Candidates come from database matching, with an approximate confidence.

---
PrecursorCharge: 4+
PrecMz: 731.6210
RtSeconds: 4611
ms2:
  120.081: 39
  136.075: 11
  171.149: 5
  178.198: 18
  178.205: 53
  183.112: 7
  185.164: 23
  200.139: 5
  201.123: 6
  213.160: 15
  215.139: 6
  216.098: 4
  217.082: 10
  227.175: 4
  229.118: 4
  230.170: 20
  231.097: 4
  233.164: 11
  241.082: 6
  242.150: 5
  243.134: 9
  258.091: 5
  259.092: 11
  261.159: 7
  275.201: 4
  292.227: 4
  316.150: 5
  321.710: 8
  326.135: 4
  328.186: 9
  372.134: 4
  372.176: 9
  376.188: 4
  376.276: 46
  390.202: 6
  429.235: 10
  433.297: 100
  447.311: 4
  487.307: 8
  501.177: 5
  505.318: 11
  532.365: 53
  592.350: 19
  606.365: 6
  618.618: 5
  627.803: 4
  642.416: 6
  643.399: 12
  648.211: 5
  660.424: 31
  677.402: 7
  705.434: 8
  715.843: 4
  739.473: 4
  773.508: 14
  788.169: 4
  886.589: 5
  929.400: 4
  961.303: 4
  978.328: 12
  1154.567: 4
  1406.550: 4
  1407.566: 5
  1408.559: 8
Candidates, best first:
- IVDTPC[+57.0215]NEM[+15.9949]NTDIFLEEIIQVGK[+229.1629] (confidence 98%)
Molecular formula: C124[13C]4H208N29[15N]O43S2
Calculated monoisotopic mass: 2922.4558 Da
Mass error: -0.3 ppm
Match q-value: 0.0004
Species: Mus musculus
Neutral mass: 2922.455 Da
Fragment ions: 120.081 = imm F | 185.164 = a2 | 201.123 = int(DI-CO) | 213.160 = b2 | 215.139 = int(LE-CO) | 216.098 = int(NT) | 217.082 = int(DT) | 227.175 = int(II) | 229.118 = int(DI) | 230.170 = tag ion | 231.097 = int(EE-CO) | 233.164 = int(IF-CO) | 241.082 = int(EE-H2O) | 242.150 = int(IQ) | 243.134 = int(LE) | 258.091 = int(PC[+57.0215]) | 259.092 = int(EE) | 261.159 = int(IF) | 316.150 = int(VDT) | 328.186 = b3 | 372.134 = int(PC[+57.0215]N) | 372.176 = int(LEE) | 376.188 = int(DIF) | 376.276 = y1 | 390.202 = int(FLE) | 429.235 = b4 | 433.297 = y2 | 501.177 = int(PC[+57.0215]NE) | 532.365 = y3 | 642.416 = y4-H2O | 643.399 = y4-NH3 | 648.211 = int(PC[+57.0215]NEM[+15.9949]) | 660.424 = y4 | 773.508 = y5 | 886.589 = y6 | 929.400 = b8 | 1406.550 = b12

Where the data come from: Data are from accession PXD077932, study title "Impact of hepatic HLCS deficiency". The origin of the sample is Mus musculus. The digest was prepared with trypsin. Fragment spectra were generated by HCD and measured on Orbitrap Fusion Lumos.